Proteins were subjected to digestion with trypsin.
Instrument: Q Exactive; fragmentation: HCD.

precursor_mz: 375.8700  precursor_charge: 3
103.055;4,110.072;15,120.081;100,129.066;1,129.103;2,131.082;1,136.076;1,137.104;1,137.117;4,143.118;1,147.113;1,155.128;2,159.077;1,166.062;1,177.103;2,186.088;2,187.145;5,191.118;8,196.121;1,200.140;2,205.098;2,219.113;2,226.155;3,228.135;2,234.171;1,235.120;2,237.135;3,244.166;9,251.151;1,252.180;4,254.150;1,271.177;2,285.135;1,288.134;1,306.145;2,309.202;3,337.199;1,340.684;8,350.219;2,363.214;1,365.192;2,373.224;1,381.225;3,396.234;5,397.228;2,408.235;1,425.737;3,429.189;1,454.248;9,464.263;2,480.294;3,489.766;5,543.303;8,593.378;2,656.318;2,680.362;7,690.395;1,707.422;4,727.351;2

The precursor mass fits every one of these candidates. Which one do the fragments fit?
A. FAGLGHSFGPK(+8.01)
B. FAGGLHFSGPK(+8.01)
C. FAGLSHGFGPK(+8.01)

Chosen: B (FAGGLHFSGPK(+8.01)).

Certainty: very strong
Labelled peaks:
110.072,imm(H)
120.081,imm(F)
129.066,int(AG)
137.117,y1-H2O
155.128,y1
186.088,int(AGG)
191.118,a2
219.113,b2
228.135,int(GGL)
234.171,y2-H2O
251.151,int(LH)
252.180,y2
285.135,int(HF)
309.202,y3
340.684,y6++
365.192,int(GGLH)
396.234,y4
397.228,y7++
425.737,y8++
429.189,int(HFSG)
454.248,y9++
489.766,y10++
543.303,y5
680.362,y6